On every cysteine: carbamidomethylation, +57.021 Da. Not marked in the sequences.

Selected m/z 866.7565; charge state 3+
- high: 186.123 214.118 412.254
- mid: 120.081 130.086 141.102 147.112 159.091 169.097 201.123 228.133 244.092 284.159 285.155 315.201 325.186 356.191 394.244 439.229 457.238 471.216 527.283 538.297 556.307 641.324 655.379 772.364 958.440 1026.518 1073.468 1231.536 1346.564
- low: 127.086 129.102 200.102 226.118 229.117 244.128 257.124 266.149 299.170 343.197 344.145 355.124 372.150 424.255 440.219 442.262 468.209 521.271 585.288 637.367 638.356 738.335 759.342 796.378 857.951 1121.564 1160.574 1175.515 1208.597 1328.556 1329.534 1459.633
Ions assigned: 129.102 = y1-H2O, 130.086 = y1-NH3, 141.102 = int PA-CO, 147.112 = y1, 159.091 = imm(W), 169.097 = int PA, 186.123 = a2, 201.123 = y2-NH3, 214.118 = b2, 226.118 = int AAT-H2O, 228.133 = int VQ, 229.117 = int DL, 244.092 = int QD, 244.128 = int AAT, 257.124 = int QQ, 266.149 = int PPA, 285.155 = b3, 315.201 = y3, 343.197 = int VAAT, 356.191 = b4, 372.150 = int QQD, 394.244 = y4-H2O, 412.254 = y4, 439.229 = b5-H2O, 457.238 = b5, 471.216 = y8-NH3 2+, 527.283 = y5, 538.297 = b6-H2O, 556.307 = b6, 637.367 = b7-H2O, 641.324 = y6, 655.379 = b7, 772.364 = y7, 958.440 = y8, 1026.518 = b10, 1073.468 = y9, 1231.536 = y11, 1328.556 = y12-H2O, 1329.534 = y12-NH3, 1346.564 = y12
Candidate peptides:
1) NVAATVVQQDLLDGTDWMNDPPAK	0.99
Elemental formula: C112H176N30O39S | Monoisotopic mass: 2597.2432 Da | Intensity explained: 84% | Backbone bonds with an ion: 17 of 23 | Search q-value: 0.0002 | Observed mass: 2597.248 Da | Order not fixed by the main ion series: N1-V2, Q8-D10, G14-T15, P22-A23

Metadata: The sample was taken from Marchantia polymorpha. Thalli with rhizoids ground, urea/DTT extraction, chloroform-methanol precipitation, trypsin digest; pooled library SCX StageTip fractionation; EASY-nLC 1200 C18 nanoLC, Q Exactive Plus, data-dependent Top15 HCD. The proteins had been digested by trypsin. Measured on Q Exactive Plus (HCD).